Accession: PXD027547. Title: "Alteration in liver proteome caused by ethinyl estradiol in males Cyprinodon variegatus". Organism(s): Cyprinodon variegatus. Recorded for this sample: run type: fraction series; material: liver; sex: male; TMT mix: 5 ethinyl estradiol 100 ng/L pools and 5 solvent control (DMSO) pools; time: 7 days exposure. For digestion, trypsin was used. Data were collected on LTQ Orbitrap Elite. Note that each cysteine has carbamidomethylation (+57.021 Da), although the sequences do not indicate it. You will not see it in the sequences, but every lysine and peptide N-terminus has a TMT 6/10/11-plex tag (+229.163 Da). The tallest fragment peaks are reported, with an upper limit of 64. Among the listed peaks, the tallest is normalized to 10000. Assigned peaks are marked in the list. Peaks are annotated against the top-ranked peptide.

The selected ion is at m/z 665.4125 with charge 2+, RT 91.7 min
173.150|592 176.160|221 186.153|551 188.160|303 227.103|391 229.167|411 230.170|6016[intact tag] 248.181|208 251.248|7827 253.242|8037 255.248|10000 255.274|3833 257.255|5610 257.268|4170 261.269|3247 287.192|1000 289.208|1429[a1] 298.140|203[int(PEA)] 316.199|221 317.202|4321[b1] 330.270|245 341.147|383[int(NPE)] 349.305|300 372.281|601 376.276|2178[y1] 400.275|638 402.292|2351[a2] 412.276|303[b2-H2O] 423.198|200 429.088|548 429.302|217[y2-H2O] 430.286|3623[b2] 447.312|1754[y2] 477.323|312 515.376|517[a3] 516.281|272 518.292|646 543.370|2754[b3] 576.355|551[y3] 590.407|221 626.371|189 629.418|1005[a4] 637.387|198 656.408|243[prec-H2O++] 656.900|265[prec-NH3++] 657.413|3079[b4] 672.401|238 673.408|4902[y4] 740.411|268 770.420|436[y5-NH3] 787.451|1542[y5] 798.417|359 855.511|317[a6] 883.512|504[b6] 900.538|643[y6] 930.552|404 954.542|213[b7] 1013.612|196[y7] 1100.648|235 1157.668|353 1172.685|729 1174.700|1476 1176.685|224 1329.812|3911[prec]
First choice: SILNPEAK [secure, 99%]
Modifications: only the fixed ones | Formula: C54[13C]8H106N12[15N]2O17 | Monoisotopic mass: 1328.8069 Da | Precursor mass error: +2.6 ppm | Intensity explained: 44% | Bonds covered: 7 of 7 | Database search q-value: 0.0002 | Observed mass: 1328.810 Da | Order not shown by the fragments: none